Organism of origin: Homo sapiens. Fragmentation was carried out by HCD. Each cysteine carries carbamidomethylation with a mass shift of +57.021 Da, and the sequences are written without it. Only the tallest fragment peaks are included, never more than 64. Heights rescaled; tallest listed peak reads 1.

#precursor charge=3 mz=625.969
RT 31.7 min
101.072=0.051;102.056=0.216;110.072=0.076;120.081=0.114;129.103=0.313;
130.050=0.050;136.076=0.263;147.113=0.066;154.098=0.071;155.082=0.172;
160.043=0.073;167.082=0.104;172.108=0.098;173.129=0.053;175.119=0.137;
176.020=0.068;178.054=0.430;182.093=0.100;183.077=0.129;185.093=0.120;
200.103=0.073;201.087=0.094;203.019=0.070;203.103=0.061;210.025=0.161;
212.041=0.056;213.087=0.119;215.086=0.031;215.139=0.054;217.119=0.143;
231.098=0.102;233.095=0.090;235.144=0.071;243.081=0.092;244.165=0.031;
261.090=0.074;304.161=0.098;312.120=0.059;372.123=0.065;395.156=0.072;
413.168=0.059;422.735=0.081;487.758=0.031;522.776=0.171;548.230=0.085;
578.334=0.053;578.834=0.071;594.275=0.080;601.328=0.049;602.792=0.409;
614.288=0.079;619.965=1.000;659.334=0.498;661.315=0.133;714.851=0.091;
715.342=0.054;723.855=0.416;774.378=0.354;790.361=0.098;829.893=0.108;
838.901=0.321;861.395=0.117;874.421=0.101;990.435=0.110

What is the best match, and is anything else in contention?
QAETELCAEAEELRAR
Conf.: high

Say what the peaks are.
101.072 [a1]; 102.056 [imm. E]; 172.108 [a2]; 175.119 [y1]; 182.093 [b2-H2O]; 183.077 [b2-NH3]; 200.103 [b2]; 201.087 [int. AE]; 203.103 [int. ET-CO]; 213.087 [int. ET-H2O]; 231.098 [int. ET]; 312.120 [b3-NH3]; 413.168 [b4-NH3]; 422.735 [y7^2]; 522.776 [y9^2]; 594.275 [y10-NH3^2]; 602.792 [y10^2]; 619.965 [prec-H2O^3]; 659.334 [y11^2]; 714.851 [y12-H2O^2]; 715.342 [y12-NH3^2]; 723.855 [y12^2]; 774.378 [y13^2]; 829.893 [y14-H2O^2]; 838.901 [y14^2]; 874.421 [y15^2]